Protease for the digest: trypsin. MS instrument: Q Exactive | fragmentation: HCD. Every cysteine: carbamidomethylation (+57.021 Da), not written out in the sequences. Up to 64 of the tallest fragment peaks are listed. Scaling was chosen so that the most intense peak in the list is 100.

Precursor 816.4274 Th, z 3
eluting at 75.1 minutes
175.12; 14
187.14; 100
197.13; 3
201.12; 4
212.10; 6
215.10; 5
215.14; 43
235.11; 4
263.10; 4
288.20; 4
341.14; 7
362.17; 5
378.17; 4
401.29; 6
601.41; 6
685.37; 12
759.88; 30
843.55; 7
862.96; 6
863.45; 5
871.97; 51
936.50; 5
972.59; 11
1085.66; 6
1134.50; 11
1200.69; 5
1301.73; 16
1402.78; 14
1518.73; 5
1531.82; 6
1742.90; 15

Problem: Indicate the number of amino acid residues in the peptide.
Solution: Number of residues: 20.

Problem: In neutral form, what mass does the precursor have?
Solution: 2446.260 Da, calculated as (m/z − 1.00728) × 3.

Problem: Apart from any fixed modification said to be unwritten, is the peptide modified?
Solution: Yep: a diglycine remnant of ubiquitin on K15.

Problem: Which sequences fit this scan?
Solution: {"TIVDFEPNETTDLEK[GG]SLLIR": "very high"}

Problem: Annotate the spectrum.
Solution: 175.12 (y1 +R); 288.20 (y2 +I); 401.29 (y3 +L); 601.41 (y5 +SL); 843.55 (y6 +K[GG]); 972.59 (y7 +E); 1085.66 (y8 +L); 1200.69 (y9 +D); 1301.73 (y10 +T); 1402.78 (y11 +T); 1531.82 (y12 +E); 1742.90 (y14 +PN); 871.97 (y14²⁺); 936.50 (y15²⁺ +E); 215.14 (b2 +TI); 862.96 (y14-H2O²⁺); 863.45 (y14-NH3²⁺); 197.13 (b2-H2O); 187.14 (a2); 201.12 (internal-SL); 212.10 (internal-PN); 215.10 (internal-VD); 235.11 (internal-DF-CO); 263.10 (internal-DF); 341.14 (internal-EPN); 362.17 (internal-VDF)

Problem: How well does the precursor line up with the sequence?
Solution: The calculated m/z is 816.4270, so the error is +0.5 ppm.

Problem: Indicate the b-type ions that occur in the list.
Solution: b2.